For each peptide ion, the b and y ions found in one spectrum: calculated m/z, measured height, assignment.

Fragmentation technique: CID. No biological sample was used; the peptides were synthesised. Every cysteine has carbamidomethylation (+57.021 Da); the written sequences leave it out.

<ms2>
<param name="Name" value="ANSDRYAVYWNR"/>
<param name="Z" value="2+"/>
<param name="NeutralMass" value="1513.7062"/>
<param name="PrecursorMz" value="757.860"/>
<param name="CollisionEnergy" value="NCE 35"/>
<mz_values>273.119 289.162 354.159 388.146 439.212 475.241 486.240 520.743 544.247 564.291 613.783 621.804 638.305 665.320 670.805 707.311 722.342 737.373 778.348 808.410 877.416 971.473 1040.480 1127.574 1226.559 1242.601 1340.602</mz_values>
<intensity_values>0.01 0.03 0.01 0.01 0.02 0.14 0.01 0.01 0.13 1.00 0.04 0.15 0.39 0.09 0.02 0.04 0.05 0.28 0.08 0.25 0.34 0.39 0.33 0.01 0.14 0.01 0.19</intensity_values>
<label>"b3+" "y2+" "b6++" "b4+" "b8++" "y3+" "y7++" "b9++" "b5+" "y8++" "b10++" "y9++" "y4+" "y10++" "b11++" "b6+" "y11++" "y5+" "b7+" "y6+" "b8+" "y7+" "b9+" "y8+" "b10+" "y9+" "b11+"</label>
</ms2>

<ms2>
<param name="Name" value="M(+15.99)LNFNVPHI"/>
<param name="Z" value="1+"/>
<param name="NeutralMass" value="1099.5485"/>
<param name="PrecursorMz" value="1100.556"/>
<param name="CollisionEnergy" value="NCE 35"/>
<mz_values>366.214 375.170 465.282 522.238 579.325 636.281 726.393 735.349 832.402 840.436 953.520 969.461</mz_values>
<intensity_values>0.44 0.05 0.05 0.06 0.06 0.09 0.07 1.00 0.02 0.14 0.01 0.25</intensity_values>
<label>"y3+" "b3+" "y4+" "b4+" "y5+" "b5+" "y6+" "b6+" "b7+" "y7+" "y8+" "b8+"</label>
</ms2>

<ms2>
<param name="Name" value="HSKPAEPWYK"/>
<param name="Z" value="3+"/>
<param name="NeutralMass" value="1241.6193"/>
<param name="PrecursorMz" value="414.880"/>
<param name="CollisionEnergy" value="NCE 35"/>
<mz_values>147.113 155.592 177.100 225.098 225.627 261.145 297.158 310.176 325.666 353.193 361.679 374.193 445.724 450.246 467.233 496.255 509.771 521.283 548.764 553.287 593.308 650.326 722.351 747.378 793.388 890.441 933.458</mz_values>
<intensity_values>0.11 0.01 0.01 0.11 0.11 0.06 0.59 0.16 0.16 0.06 0.01 0.05 0.11 0.01 0.15 0.12 0.03 0.08 0.29 0.17 1.00 0.16 0.07 0.01 0.04 0.11 0.01</intensity_values>
<label>"y1+" "y2++" "b3++" "b2+" "b4++" "b5++" "y4++" "y2+" "b6++" "b3+" "y5++" "b7++" "y7++" "b4+" "b8++" "y3+" "y8++" "b5+" "b9++" "y9++" "y4+" "b6+" "y5+" "b7+" "y6+" "y7+" "b8+"</label>
</ms2>

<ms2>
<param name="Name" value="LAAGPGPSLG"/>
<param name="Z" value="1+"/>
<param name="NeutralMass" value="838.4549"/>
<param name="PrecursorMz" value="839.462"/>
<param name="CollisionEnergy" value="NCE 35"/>
<mz_values>276.155 373.208 410.240 430.230 467.261 527.282 564.314 584.304 651.346 655.341 726.378 764.430</mz_values>
<intensity_values>0.01 0.17 0.02 0.04 0.12 1.00 0.02 0.74 0.10 0.50 0.04 0.65</intensity_values>
<label>"y3+" "y4+" "b5+" "y5+" "b6+" "y6+" "b7+" "y7+" "b8+" "y8+" "y9+" "b9+"</label>
</ms2>

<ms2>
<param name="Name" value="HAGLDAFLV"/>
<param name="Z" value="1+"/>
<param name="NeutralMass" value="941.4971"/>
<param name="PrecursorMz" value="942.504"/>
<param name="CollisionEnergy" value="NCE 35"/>
<mz_values>266.125 378.239 379.209 449.276 494.236 564.303 565.273 677.387 712.341 734.408 805.445 825.425</mz_values>
<intensity_values>0.01 0.01 0.04 0.01 0.17 0.01 0.15 0.01 0.55 0.02 0.02 1.00</intensity_values>
<label>"b3+" "y3+" "b4+" "y4+" "b5+" "y5+" "b6+" "y6+" "b7+" "y7+" "y8+" "b8+"</label>
</ms2>

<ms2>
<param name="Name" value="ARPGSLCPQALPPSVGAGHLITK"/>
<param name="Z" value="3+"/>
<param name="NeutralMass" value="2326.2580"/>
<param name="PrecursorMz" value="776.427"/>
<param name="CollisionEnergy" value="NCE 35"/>
<mz_values>228.146 235.130 248.160 306.197 334.708 361.245 370.227 382.220 420.213 448.272 469.252 474.329 484.243 491.788 519.761 540.314 576.303 582.336 588.840 611.388 624.830 645.382 668.409 673.356 680.901 716.872 739.446 742.366 744.930 793.457 794.917 796.468 830.435 839.419 858.946 873.472 895.536 927.476 930.014 967.478 973.530 982.568 984.018 1002.041 1038.515 1040.560 1050.567 1079.621 1128.618 1151.599 1176.674 1248.652 1289.758 1360.795 1588.826</mz_values>
<intensity_values>0.01 0.01 0.01 0.01 0.01 0.02 0.01 0.01 0.01 0.02 0.01 0.03 0.04 0.01 0.27 0.04 0.25 0.02 1.00 0.03 0.13 0.06 0.03 0.02 0.02 0.03 0.05 0.09 0.15 0.03 0.01 0.05 0.02 0.01 0.01 0.01 0.01 0.05 0.03 0.02 0.01 0.02 0.03 0.01 0.05 0.05 0.03 0.08 0.01 0.38 0.41 0.01 0.01 0.01 0.01</intensity_values>
<label>"b2+" "b5++" "y2+" "y5++" "y6++" "y3+" "y7++" "b4+" "b8++" "y9++" "b5+" "y4+" "b9++" "y10++" "b10++" "y11++" "b11++" "b6+" "y12++" "y5+" "b12++" "y13++" "y6+" "b13++" "y14++" "b14++" "y7+" "b7+" "y15++" "y16++" "b16++" "y8+" "b17++" "b8+" "b18++" "y17++" "y9+" "b19++" "y18++" "b9+" "y19++" "y10+" "b20++" "y20++" "b10+" "b21++" "y21++" "y11+" "y22++" "b11+" "y12+" "b12+" "y13+" "y14+" "b16+"</label>
</ms2>

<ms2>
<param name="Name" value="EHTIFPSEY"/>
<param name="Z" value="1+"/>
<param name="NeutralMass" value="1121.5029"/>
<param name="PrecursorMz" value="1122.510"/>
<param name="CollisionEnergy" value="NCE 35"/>
<mz_values>368.156 398.156 481.241 495.209 628.309 642.277 725.362 755.361 812.394 856.409 941.436 993.468</mz_values>
<intensity_values>0.03 0.01 0.13 0.44 1.00 0.83 0.04 0.06 0.06 0.09 0.84 0.05</intensity_values>
<label>"b3+" "y3+" "b4+" "y4+" "b5+" "y5+" "b6+" "y6+" "b7+" "y7+" "b8+" "y8+"</label>
</ms2>

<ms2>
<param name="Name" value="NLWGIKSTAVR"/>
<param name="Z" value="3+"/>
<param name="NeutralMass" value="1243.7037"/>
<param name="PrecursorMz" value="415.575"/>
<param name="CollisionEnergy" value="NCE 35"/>
<mz_values>137.597 173.116 175.119 223.640 228.134 267.156 274.187 331.203 345.224 356.711 400.227 416.256 446.272 450.751 471.235 486.269 509.296 533.304 535.803 565.838 584.319 661.399 712.414 799.446 900.494 971.531</mz_values>
<intensity_values>0.01 0.01 0.01 0.01 0.14 0.02 0.02 0.09 0.03 0.02 0.02 0.01 0.03 0.01 0.01 0.01 1.00 0.11 0.01 0.06 0.03 0.02 0.01 0.01 0.01 0.01</intensity_values>
<label>"y2++" "y3++" "y1+" "y4++" "b2+" "y5++" "y2+" "y6++" "y3+" "b6++" "b7++" "y8++" "y4+" "b8++" "b4+" "b9++" "y9++" "y5+" "b10++" "y10++" "b5+" "y6+" "b6+" "b7+" "b8+" "b9+"</label>
</ms2>

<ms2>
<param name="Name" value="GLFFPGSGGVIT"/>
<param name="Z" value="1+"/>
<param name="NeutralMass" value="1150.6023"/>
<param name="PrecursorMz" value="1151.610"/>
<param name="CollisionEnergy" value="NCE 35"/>
<mz_values>389.239 446.261 465.250 533.293 562.302 590.314 619.324 687.367 706.356 763.377 820.399 834.436 919.467 981.504 1032.551 1094.588</mz_values>
<intensity_values>0.01 0.01 0.01 0.01 0.02 0.01 0.02 1.00 0.05 0.04 0.05 0.36 0.49 0.08 0.65 0.01</intensity_values>
<label>"y4+" "y5+" "b4+" "y6+" "b5+" "y7+" "b6+" "y8+" "b7+" "b8+" "b9+" "y9+" "b10+" "y10+" "b11+" "y11+"</label>
</ms2>

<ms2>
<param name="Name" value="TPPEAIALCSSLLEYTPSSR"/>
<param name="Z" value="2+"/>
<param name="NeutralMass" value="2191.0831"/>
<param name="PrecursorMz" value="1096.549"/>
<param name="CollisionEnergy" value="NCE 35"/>
<mz_values>349.183 425.203 446.236 496.240 547.283 609.324 620.314 680.361 700.330 710.347 792.390 793.445 839.389 848.932 884.451 948.972 952.473 953.476 997.499 1040.508 1046.025 1065.557 1127.540 1152.589 1239.622 1240.624 1353.708 1399.652 1482.751 1512.736 1583.773 1645.814 1696.857 1746.862 1767.895 1843.915 1896.937 1930.947 1993.990</mz_values>
<intensity_values>0.01 0.03 0.56 0.07 0.47 0.20 0.01 0.16 0.01 0.58 0.02 0.29 0.74 0.01 0.02 0.01 0.53 0.32 0.34 0.16 0.53 0.36 0.06 0.34 0.57 0.37 0.29 1.00 0.27 0.64 0.80 0.31 0.19 0.31 0.09 0.01 0.02 0.01 0.18</intensity_values>
<label>"y3+" "b4+" "y4+" "b5+" "y5+" "b6+" "y11++" "b7+" "y12++" "y6+" "y14++" "b8+" "y7+" "y15++" "y16++" "y17++" "y8+" "b9+" "y18++" "b10+" "y19++" "y9+" "b11+" "y10+" "y11+" "b12+" "b13+" "y12+" "b14+" "y13+" "y14+" "b15+" "y15+" "b16+" "y16+" "b17+" "y17+" "b18+" "y18+"</label>
</ms2>

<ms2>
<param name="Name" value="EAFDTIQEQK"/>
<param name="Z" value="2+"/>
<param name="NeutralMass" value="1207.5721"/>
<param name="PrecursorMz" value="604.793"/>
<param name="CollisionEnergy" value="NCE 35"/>
<mz_values>201.087 275.171 323.182 348.155 373.706 404.214 431.219 463.182 504.753 532.273 540.272 564.230 645.357 677.314 746.404 805.373 861.431 934.415 1008.500 1062.474 1079.537</mz_values>
<intensity_values>0.04 0.11 0.01 0.04 0.01 0.42 0.03 0.07 0.37 1.00 0.03 0.07 0.49 0.12 0.48 0.12 0.47 0.05 0.27 0.09 0.01</intensity_values>
<label>"b2+" "y2+" "y5++" "b3+" "y6++" "y3+" "y7++" "b4+" "y8++" "y4+" "y9++" "b5+" "y5+" "b6+" "y6+" "b7+" "y7+" "b8+" "y8+" "b9+" "y9+"</label>
</ms2>

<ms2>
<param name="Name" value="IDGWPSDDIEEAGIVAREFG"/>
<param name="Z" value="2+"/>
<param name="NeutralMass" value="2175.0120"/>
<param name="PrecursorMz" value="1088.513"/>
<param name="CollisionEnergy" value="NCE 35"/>
<mz_values>472.219 508.251 569.272 579.289 589.296 656.304 678.357 703.352 771.331 791.441 804.381 848.462 852.907 886.358 912.942 919.500 945.947 974.458 977.463 999.442 1031.971 1048.542 1050.997 1128.484 1177.585 1257.527 1290.669 1328.564 1385.586 1405.696 1498.670 1520.723 1597.738 1607.755 1668.775 1704.807 1824.876 1947.908</mz_values>
<intensity_values>0.07 0.08 0.02 0.22 0.01 0.01 0.41 0.01 0.03 0.05 0.01 0.28 1.00 0.04 0.03 0.20 0.07 0.21 0.11 0.05 0.09 0.14 0.30 0.04 0.19 0.05 0.09 0.06 0.05 0.12 0.14 0.03 0.06 0.05 0.03 0.66 0.01 0.01</intensity_values>
<label>"b4+" "y4+" "b5+" "y5+" "y11++" "b6+" "y6+" "y13++" "b7+" "y7+" "y15++" "y8+" "y16++" "b8+" "b17++" "y9+" "y17++" "y18++" "b18++" "b9+" "y19++" "y10+" "b19++" "b10+" "y11+" "b11+" "y12+" "b12+" "b13+" "y13+" "b14+" "y14+" "b15+" "y15+" "b16+" "y16+" "b17+" "y18+"</label>
</ms2>

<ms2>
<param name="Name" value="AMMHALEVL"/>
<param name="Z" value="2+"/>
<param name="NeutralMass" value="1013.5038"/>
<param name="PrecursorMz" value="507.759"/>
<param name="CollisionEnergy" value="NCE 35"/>
<mz_values>203.085 231.170 236.096 271.614 328.156 334.125 341.200 360.213 392.678 406.720 442.212 471.184 472.241 473.297 542.221 544.334 655.305 681.393 784.348 812.433 883.416 943.474</mz_values>
<intensity_values>0.01 0.13 0.01 0.01 0.01 0.01 0.01 0.04 0.05 0.02 1.00 0.03 0.03 0.01 0.01 0.01 0.13 0.01 0.38 0.04 0.60 0.01</intensity_values>
<label>"b2+" "y2+" "b4++" "b5++" "b6++" "b3+" "y6++" "y3+" "b7++" "y7++" "b8++" "b4+" "y8++" "y4+" "b5+" "y5+" "b6+" "y6+" "b7+" "y7+" "b8+" "y8+"</label>
</ms2>